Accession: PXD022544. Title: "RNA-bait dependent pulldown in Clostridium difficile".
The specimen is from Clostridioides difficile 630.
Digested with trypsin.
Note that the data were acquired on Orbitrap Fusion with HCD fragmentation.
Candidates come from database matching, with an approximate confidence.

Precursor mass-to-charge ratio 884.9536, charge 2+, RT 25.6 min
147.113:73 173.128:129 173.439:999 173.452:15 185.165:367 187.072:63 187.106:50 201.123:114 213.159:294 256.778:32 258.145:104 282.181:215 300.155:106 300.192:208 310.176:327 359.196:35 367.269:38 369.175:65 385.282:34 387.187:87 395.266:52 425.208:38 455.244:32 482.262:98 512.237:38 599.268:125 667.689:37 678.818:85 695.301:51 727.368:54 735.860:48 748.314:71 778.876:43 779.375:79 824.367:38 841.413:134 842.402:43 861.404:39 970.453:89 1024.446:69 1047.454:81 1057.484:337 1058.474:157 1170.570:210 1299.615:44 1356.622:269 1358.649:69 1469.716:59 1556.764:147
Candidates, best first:
1. LVSLGEISENKSSDYK | 99%
Mods: none
Formula: C76H125N19O29
Calculated mass: 1767.8891 Da
Cleavages seen: 14 of 15
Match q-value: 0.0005
Source protein: Heat shock protein 90 (Heat shock protein HtpG)(High temperature protein G) (htpG, Q18D10)
Organism: Clostridioides difficile
Assignments: [(185.165, "a2"), (1057.484, "y9"), (310.176, "y2"), (213.159, "b2"), (1356.622, "y12"), (282.181, "b3-H2O"), (1170.570, "y10"), (300.192, "b3"), (1556.764, "y14"), (841.413, "y7"), (173.128, "SL-CO internal"), (599.268, "y5"), (201.123, "SL internal"), (300.155, "LGE internal"), (258.145, "SLG internal"), (970.453, "y8"), (387.187, "SLGE internal"), (678.818, "y12++"), (779.375, "y14++ isotope"), (147.113, "y1"), (187.072, "GE internal"), (1469.716, "y13"), (727.368, "y6"), (395.266, "b4-H2O"), (187.106, "VS internal"), (1299.615, "y11"), (778.876, "y14++"), (824.367, "y7-NH3"), (425.208, "y3"), (512.237, "y4")]